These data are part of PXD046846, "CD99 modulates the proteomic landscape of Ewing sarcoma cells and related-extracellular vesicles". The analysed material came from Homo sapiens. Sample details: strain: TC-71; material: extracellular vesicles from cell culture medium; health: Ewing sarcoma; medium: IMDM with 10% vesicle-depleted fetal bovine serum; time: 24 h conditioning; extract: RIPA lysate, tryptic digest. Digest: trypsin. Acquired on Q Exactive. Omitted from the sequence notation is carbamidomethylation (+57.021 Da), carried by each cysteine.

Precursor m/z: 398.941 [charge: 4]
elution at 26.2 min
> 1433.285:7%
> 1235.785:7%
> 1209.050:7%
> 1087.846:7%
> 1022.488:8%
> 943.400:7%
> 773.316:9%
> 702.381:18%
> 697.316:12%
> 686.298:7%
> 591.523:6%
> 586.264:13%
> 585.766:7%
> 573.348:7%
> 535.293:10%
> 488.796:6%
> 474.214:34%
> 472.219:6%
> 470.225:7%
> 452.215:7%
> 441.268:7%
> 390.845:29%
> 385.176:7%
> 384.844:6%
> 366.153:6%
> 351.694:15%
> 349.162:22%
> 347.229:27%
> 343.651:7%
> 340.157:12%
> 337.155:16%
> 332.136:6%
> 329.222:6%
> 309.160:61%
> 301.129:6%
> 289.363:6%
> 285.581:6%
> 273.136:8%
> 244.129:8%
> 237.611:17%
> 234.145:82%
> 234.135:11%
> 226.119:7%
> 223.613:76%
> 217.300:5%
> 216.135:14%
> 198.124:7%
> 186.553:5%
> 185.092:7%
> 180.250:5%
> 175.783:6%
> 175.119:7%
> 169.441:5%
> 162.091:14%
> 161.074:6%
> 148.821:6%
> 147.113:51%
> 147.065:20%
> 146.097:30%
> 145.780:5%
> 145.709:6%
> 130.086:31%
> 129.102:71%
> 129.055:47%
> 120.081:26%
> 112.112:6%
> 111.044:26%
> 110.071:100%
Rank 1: [Delta:H(2)C(2)]-FYHPDKEDGMLSK (good, 85%); alternatively none of these (speculative, 15%)
PTMs: an acetaldehyde adduct on the N-terminus
Bonds covered: 9 of 12
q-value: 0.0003
Measured neutral mass: 1591.735 Da
Assigned peaks: 110.07 (imm. H) | 120.08 (imm. F) | 129.10 (y(1)-H2O) | 130.09 (y(1)-NH3) | 146.10 (a(1)) | 147.11 (y(1)) | 216.14 (y(2)-H2O) | 234.15 (y(2)) | 237.61 (b(3)^2+) | 244.13 (internal-DK) | 273.14 (internal-YH-CO) | 301.13 (internal-YH) | 309.16 (a(2)) | 329.22 (y(3)-H2O) | 337.16 (b(2)) | 343.65 (b(5)^2+) | 347.23 (y(3)) | 470.23 (internal-PDKE) | 472.22 (b(7)^2+) | 474.21 (b(3)) | 535.29 (y(5)) | 686.30 (b(5)) | 1022.49 (y(9))